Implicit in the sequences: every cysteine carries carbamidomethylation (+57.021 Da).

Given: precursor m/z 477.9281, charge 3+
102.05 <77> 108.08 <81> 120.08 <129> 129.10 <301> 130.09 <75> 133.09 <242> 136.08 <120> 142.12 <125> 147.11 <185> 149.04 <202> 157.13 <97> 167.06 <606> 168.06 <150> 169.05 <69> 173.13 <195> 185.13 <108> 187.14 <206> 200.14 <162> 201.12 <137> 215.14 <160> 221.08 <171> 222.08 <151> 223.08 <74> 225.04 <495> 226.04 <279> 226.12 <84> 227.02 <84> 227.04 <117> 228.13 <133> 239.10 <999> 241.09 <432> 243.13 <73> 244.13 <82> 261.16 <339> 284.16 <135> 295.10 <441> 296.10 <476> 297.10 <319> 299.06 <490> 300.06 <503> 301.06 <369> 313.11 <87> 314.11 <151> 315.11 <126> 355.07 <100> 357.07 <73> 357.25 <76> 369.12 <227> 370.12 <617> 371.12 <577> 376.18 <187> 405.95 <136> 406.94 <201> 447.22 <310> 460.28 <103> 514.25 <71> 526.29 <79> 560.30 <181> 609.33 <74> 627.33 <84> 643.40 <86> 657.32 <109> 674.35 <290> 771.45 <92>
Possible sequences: {"LTSLETINLADNK": "secure"}
Precursor mass error: +0.6 ppm
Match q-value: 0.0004
Measured neutral mass: 1430.762 Da
Residues the ladder does not order: L1-T2, S3-I7
Marked peaks: 102.05 [immonium E] | 129.10 [y1-H2O] | 130.09 [y1-NH3] | 147.11 [y1] | 187.14 [a2] | 215.14 [b2] | 244.13 [y2-NH3] | 261.16 [y2] | 284.16 [b3-H2O] | 376.18 [y3] | 447.22 [y4] | 526.29 [b5-H2O] | 560.30 [y5] | 609.33 [y11(2+)] | 627.33 [b6-H2O] | 657.32 [y6-NH3] | 674.35 [y6]

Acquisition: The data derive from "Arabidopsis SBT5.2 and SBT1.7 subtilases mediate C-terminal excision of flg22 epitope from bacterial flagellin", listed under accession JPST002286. The study sought Arabidopsis apoplastic proteases that cleave bacterial flagellin at the C-terminus of the flg22 epitope. Proteins secreted into submerged culture medium were separated by native two-dimensional electrophoresis, active gel pieces were found with a fluorescence-quenching substrate and identified by in-gel digestion proteomics. Flagellin digests made with medium from wild-type and subtilase mutant plants were compared, and the leaf apoplast proteome was compared with the submerged culture medium proteome. Apoplastic fluid or o-chlorophenol-extracted culture medium proteins (or gel pieces) reduced with TCEP, alkylated, Lys-C/trypsin digested, C18 desalted; flagellin digests extracted without trypsin. Nano-LC C18, Q Exactive DDA, HCD top10. Sample conditions: organism: Arabidopsis thaliana; strain: Columbia; material: native 2D gel piece of submerged culture medium; genotype: wild type; medium: B5 liquid medium with 1% sucrose; extract: in-gel Lys-C/trypsin digest. Cleavage enzyme: trypsin. Instrument and fragmentation method: Q Exactive, HCD.